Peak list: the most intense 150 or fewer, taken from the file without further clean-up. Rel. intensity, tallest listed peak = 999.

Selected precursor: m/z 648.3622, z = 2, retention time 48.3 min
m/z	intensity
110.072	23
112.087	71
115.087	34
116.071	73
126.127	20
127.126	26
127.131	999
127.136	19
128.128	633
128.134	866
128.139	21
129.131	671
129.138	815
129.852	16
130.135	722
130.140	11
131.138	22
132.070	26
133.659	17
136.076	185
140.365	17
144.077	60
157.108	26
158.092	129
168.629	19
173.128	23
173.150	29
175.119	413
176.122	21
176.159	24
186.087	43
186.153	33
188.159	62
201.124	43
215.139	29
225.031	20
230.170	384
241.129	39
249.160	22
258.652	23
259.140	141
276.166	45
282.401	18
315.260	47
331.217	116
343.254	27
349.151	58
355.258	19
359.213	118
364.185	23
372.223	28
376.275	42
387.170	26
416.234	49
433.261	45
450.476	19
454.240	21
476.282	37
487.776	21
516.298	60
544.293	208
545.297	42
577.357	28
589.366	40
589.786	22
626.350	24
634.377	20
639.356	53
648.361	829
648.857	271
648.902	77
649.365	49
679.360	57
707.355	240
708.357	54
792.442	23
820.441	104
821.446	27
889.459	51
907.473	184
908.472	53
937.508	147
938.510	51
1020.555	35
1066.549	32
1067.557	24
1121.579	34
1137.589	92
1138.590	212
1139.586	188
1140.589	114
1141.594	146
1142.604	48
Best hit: (tmt)-EGQYLSLTR - 0.99
Modifications: a TMT 6/10/11-plex tag on the N-terminus
Chemical formula: C54[13C]4H95N14[15N]O18
Monoisotopic mass: 1294.7084 Da
Backbone bonds with an ion: 8 of 8
Species: Oryctolagus cuniculus
Order not shown by the fragments: none
Matched peaks:
112.087 Imm-R-NH3
126.127 reporter ion
127.126 reporter ion
127.131 reporter ion
127.136 reporter ion
128.128 reporter ion
128.134 reporter ion
128.139 reporter ion
129.131 reporter ion
129.138 reporter ion
130.135 reporter ion
130.140 reporter ion
131.138 reporter ion
136.076 Imm-Y
157.108 y1-H2O
158.092 y1-NH3
173.128 internal LS-CO
175.119 y1
176.122 y1 iso1
186.087 internal GQ
201.124 internal LS
215.139 internal LT
230.170 tag ion
259.140 y2-NH3
276.166 y2
331.217 a1
349.151 internal GQY
359.213 b1
364.185 internal YLS
372.223 y3-NH3
416.234 b2
476.282 y4
516.298 a3
544.293 b3
545.297 b3 iso1
589.366 y5
639.356 prec-H2O²⁺
648.361 prec²⁺
648.857 prec²⁺ iso1
679.360 a4
707.355 b4
708.357 b4 iso1
792.442 a5
820.441 b5
821.446 b5 iso1
889.459 b6-H2O
907.473 b6
908.472 b6 iso1
937.508 y8
938.510 y8 iso1
1020.555 b7

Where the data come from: Sample source (organism): Oryctolagus cuniculus. Sample conditions: strain: New Zealand White; material: left ventricular myocardium; tmt channels: daunorubicin-treated and saline control, 3 animals each. The peptides come from proteins digested with trypsin. MS instrument: Q Exactive | fragmentation: HCD.